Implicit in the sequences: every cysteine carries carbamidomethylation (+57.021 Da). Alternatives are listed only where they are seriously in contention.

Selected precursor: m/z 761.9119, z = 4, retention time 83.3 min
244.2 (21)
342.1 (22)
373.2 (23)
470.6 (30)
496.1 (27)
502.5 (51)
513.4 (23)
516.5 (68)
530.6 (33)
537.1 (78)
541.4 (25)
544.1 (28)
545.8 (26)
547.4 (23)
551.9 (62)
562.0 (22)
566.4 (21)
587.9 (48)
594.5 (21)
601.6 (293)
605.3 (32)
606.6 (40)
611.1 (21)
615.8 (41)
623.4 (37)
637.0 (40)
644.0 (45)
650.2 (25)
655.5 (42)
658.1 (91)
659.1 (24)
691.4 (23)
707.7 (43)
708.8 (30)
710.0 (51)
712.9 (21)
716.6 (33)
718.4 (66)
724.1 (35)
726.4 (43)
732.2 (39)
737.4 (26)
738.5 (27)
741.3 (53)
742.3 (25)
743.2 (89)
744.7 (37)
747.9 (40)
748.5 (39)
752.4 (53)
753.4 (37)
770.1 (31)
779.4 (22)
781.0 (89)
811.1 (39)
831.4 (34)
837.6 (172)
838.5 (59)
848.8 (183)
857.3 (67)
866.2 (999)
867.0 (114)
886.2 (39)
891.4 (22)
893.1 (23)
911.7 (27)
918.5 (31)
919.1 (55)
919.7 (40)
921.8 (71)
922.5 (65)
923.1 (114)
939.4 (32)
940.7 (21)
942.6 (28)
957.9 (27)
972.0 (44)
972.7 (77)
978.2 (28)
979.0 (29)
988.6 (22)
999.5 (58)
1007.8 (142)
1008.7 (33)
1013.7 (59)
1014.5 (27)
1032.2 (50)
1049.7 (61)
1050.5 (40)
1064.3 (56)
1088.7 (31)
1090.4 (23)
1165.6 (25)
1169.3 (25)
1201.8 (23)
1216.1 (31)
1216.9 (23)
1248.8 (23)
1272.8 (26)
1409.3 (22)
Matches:
1. YRELQDIIAVLGIDELSEEDKLIVDR (99%)
Mods: none | Elemental formula: C134H222N34O46 | Precursor error: +3.5 ppm | Matched intensity: 38% | Protein: ATP synthase subunit beta, mitochondrial (Tb427.03.1380, Q9GPE9) | Location: 407-432 | Neutral mass: 3043.618 Da
Identified fragments: 781.0: y13^2+, 837.6: y14^2+, 866.2: y15^2+, 1007.8: y18^2+, 918.5: b7, 1201.8: b10, 601.6: b10^2+, 658.1: b11^2+, 848.8: b22^3+, 743.2: b13^2+ or y6

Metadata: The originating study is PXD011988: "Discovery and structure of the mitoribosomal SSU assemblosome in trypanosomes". Organism: Trypanosoma brucei brucei TREU927. Experimental condition: strain: TREU927; material: affinity-purified mitoribosomal small subunit assembly intermediate. The protease used was trypsin. The instrument was LTQ Orbitrap Elite. Fragments were measured at unit resolution, so match them within 0.5 m/z.